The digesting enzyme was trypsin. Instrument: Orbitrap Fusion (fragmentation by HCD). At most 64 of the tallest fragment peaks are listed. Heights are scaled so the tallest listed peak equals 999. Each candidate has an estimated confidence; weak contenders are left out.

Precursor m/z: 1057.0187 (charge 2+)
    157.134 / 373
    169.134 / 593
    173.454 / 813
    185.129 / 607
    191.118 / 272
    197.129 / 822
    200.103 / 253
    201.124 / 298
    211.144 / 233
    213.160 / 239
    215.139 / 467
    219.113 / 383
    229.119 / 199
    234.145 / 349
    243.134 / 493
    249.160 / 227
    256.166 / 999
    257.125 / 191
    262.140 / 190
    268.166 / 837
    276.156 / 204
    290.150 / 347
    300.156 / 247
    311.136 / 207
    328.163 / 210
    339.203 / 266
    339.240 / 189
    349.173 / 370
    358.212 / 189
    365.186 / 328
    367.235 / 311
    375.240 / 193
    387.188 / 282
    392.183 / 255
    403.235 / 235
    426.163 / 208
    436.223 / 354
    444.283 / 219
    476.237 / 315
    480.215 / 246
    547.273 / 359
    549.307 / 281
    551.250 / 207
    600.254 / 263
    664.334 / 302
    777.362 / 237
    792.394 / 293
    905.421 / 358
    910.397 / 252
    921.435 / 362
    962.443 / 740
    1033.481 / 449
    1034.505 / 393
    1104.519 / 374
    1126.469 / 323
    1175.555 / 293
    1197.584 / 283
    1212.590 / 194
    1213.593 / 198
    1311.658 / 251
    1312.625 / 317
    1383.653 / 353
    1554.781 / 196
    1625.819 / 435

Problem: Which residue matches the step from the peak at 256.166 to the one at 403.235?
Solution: Spacing 147.069 -> phenylalanine (F), residue mass 147.068.

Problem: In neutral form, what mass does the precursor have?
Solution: Applying (m/z − 1.00728) × 2 yields 2112.023 Da.

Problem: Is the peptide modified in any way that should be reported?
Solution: No, there is none to report.

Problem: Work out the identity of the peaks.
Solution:
  157.134 a2
  185.129 b2
  234.145 y2
  256.166 b3
  290.150 internal-AFA
  300.156 internal-DLA
  328.163 internal-AQQ
  365.186 y3
  375.240 a4
  392.183 internal-DYL
  403.235 b4
  436.223 y4
  549.307 y5
  664.334 y6
  792.394 y7
  921.435 y8
  1197.584 y10
  1383.653 y12

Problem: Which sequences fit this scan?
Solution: {"ALAFAQQADYLEQDLAMSK": "99%"}
Likely co-fragmented peptide: ELVSALEEHFGVTAAAPVAVAAAGGATEAAEEK, 3+, precursor 1056.20. Ions: b2 243.134, y2 276.156, y4 476.237, y5 547.273, y7 777.362, y9 905.421, y10 962.443, y11 1033.481, y12 1104.519, y13 1175.555, b11 1212.590, b12 1311.658, b15 1554.781, b16 1625.819